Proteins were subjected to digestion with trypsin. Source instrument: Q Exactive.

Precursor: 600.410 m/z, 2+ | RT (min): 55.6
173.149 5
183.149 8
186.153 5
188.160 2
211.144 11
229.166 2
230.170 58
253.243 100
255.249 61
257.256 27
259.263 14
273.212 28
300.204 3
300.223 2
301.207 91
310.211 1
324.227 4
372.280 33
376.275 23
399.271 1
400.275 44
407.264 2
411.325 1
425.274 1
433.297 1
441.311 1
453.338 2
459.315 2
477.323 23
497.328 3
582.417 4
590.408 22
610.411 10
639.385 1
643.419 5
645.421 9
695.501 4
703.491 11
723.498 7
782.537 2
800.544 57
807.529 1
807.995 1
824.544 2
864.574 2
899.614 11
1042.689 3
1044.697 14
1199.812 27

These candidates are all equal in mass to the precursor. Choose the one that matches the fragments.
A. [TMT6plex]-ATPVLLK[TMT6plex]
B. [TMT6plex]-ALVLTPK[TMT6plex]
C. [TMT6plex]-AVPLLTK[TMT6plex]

Pick C, [TMT6plex]-AVPLLTK[TMT6plex]. Compare the matched b and y ions: 4 for A, 4 for B and 12 for C.

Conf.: 99%
Peak assignments: 376.275 = y1, 477.323 = y2, 590.408 = y3, 703.491 = y4, 800.544 = y5, 899.614 = y6, 301.207 = b1, 400.275 = b2, 497.328 = b3, 610.411 = b4, 723.498 = b5, 824.544 = b6, 459.315 = y2-H2O, 782.537 = y5-H2O, 273.212 = a1, 372.280 = a2, 582.417 = a4, 695.501 = a5, 1199.812 = precursor, 183.149 = internal-PL-CO, 211.144 = internal-PL, 310.211 = internal-VPL, 324.227 = internal-PLL, 425.274 = internal-PLLT, 230.170 = whole tag